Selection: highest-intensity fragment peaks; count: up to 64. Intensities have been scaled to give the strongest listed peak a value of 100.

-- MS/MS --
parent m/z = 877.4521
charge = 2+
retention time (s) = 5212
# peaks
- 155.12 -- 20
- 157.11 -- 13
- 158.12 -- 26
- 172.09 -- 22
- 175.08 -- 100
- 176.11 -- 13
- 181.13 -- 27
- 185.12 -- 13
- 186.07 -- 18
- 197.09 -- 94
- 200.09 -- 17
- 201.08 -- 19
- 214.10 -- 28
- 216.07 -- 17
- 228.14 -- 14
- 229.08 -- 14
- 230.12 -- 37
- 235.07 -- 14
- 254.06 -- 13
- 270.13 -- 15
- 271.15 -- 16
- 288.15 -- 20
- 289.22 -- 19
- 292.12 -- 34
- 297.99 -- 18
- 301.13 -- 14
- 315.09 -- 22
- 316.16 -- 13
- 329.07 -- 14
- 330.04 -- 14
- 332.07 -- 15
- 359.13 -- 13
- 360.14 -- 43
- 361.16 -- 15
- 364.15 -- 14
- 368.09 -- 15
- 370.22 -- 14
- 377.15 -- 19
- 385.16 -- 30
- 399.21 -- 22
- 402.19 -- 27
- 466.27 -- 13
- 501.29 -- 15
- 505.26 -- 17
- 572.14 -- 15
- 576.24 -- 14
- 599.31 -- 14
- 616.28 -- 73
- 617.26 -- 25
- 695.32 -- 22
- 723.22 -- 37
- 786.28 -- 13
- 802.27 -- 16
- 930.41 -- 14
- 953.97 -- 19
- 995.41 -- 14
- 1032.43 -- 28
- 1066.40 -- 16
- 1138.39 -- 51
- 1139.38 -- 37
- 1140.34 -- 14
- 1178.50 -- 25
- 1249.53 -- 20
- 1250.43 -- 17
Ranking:
- GRYQAFTQADLTNLR: 0.99
Calculated mass: 1752.8907 Da | Matched intensity: 56% | Bond coverage: 11 of 14 | Species: Escherichia coli | Precursor neutral mass: 1752.890 Da | Residues the ladder does not order: G1-R2, A9-D10, L11-T12
Peak annotations: {"y1": 175.08, "b2-NH3": 197.09, "y5": 616.28, "b10": 1138.39, "b3-NH3": 360.14, "b6": 723.22, "b10 iso1": 1139.38, "y3-NH3": 385.16, "b2": 214.10, "y3": 402.19, "y10": 1178.50, "y5 iso1": 617.26, "a6": 695.32, "y11": 1249.53, "y2": 288.15, "b3": 377.15, "a2": 186.07, "y11 iso1": 1250.43, "b4": 505.26, "y7": 802.27, "b3-NH3 iso1": 361.16, "y2-H2O": 270.13, "a9": 995.41, "y8": 930.41, "b5": 576.24, "y5-NH3": 599.31, "b3-H2O": 359.13, "y1-H2O": 157.11}

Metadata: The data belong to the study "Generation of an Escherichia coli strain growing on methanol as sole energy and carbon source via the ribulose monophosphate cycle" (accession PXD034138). The sample comes from Escherichia coli. Conditions of this sample: material: cells. The protein sample was treated with trypsin for digestion. Source instrument: Orbitrap Fusion Lumos. The fragment scans are low resolution (about ±0.5 m/z).